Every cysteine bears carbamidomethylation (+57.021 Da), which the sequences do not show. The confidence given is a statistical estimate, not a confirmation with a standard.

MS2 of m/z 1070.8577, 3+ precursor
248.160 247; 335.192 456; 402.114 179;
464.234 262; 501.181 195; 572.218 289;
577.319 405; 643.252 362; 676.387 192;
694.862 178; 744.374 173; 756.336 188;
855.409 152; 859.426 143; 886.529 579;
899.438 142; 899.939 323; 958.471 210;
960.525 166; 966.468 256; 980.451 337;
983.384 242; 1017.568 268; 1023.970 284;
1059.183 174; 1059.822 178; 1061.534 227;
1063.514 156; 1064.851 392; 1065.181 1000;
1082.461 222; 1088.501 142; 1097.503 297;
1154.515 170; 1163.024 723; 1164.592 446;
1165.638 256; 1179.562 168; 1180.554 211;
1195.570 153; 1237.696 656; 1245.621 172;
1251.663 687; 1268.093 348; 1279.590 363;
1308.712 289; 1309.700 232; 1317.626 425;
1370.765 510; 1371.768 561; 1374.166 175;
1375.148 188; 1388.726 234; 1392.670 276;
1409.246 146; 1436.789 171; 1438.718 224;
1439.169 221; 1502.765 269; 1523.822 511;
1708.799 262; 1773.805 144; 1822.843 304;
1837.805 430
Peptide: RPGIFFGQCSEICGVNHSFMPIVLESTK
How sure: high
Elemental formula: C142H220N38O41S3
Theoretical neutral mass: 3209.5460 Da
Bonds covered: 14 of 27
Source protein: Cytochrome c oxidase subunit 2 (cox2, B5T2Z0)
Location: 184-211
Neutral mass: 3209.551 Da
Order not shown by the fragments: R1-C9, S10-E11, C13-V15, P21-I22, T27-K28
Explained peaks: y2 248.160 | y3 335.192 | y4 464.234 | y5 577.319 | y6 676.387 | y12 2+ 694.862 | y8 886.529 | b17 2+ 980.451 | y9 1017.568 | b18 2+ 1023.970 | b9 1063.514 | prec-H2O 3+ 1064.851 | prec-NH3 3+ 1065.181 | b19-H2O 2+ 1088.501 | b19 2+ 1097.503 | b20-NH3 2+ 1154.515 | b20 2+ 1163.024 | y11 1251.663 | b22 2+ 1268.093 | b11 1279.590 | b23 2+ 1317.626 | b24 2+ 1374.166 | y12 1388.726 | b12 1392.670 | y13 1502.765 | b15 1708.799 | b16 1822.843

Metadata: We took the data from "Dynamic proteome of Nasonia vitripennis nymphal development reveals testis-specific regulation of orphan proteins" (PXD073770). Source organism: Nasonia vitripennis. Digestion: trypsin. Mass spectrometer: Q Exactive HF.